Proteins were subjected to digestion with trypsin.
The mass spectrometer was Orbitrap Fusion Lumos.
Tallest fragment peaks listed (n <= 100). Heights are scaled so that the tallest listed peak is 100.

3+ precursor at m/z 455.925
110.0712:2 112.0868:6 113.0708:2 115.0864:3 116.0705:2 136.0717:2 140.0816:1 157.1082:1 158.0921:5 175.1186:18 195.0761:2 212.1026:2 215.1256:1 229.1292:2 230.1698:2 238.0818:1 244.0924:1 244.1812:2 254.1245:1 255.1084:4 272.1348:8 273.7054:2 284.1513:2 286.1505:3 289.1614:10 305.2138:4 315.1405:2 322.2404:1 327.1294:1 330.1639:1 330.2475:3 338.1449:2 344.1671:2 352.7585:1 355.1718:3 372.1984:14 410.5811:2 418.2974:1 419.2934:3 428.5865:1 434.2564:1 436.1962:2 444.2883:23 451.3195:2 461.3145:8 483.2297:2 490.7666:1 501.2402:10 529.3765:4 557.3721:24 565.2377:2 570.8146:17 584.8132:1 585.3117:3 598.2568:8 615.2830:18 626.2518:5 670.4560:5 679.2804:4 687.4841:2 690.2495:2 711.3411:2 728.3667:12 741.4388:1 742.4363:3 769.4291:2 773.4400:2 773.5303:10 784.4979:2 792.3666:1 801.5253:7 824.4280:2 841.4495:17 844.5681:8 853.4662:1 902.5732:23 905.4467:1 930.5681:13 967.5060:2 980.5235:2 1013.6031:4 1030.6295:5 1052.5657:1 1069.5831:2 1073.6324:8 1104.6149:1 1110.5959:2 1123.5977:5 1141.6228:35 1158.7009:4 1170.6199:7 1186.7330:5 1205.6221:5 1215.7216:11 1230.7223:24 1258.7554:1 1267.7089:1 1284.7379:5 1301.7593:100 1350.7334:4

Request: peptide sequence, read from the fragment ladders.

Charge 3+ and m/z 455.925 put the neutral mass of the precursor at 1364.753 Da.

The y-ion series, read from the C-terminus, with a start of 19.018 (water plus a proton):
y1 175.1186: +156.1008 = R
y2 289.1614: +114.0428 = N
y3 436.1962: +147.0348 = M(+15.99)
y4 565.2377: +129.0415 = E
y5 679.2804: +114.0427 = N
y6 792.3666: +113.0862 = L/I
y7 905.4467: +113.0801 = L/I
Delta mass, final y ion to intact peptide (MH+): 460.31 = R with the terminal +304.21

b series read N-terminus first; origin at a proton (1.007):
b1 461.3145: +460.3072 = R with the terminal +304.21
b3 687.4841: +226.1696 = maybe L/I + L/I
b4 801.5253: +114.0412 = N
b5 930.5681: +129.0428 = E
From the end of the b ladder to the whole peptide (MH+, less water): 417.18 = an unread stretch

The matched peptide is [+304.2071]-RLLNEM[+15.9949]NR, calculated mass 1364.752 Da. The masses do not tell L from I, so that choice is not read from the ladders.

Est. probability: 99%
Peak labels: 557.3721 = b2-NH3 | 902.5732 = a5 | 615.2830 = y5-CH4SO | 175.1186 = y1 | 841.4495 = y7-CH4SO | 372.1984 = y3-CH4SO | 930.5681 = b5 | 728.3667 = y6-CH4SO | 773.5303 = a4 | 289.1614 = y2 | 501.2402 = y4-CH4SO | 461.3145 = b1 | 272.1348 = y2-NH3 | 801.5253 = b4 | 112.0868 = immonium R-NH3 | 158.0921 = y1-NH3 | 670.4560 = b3-NH3 | 1013.6031 = b6-CH4SO | 305.2138 = whole tag | 679.2804 = y5 | 436.1962 = y3 | 687.4841 = b3 | 784.4979 = b4-NH3 | 565.2377 = y4 | 905.4467 = y7 | 157.1082 = y1-H2O | 792.3666 = y6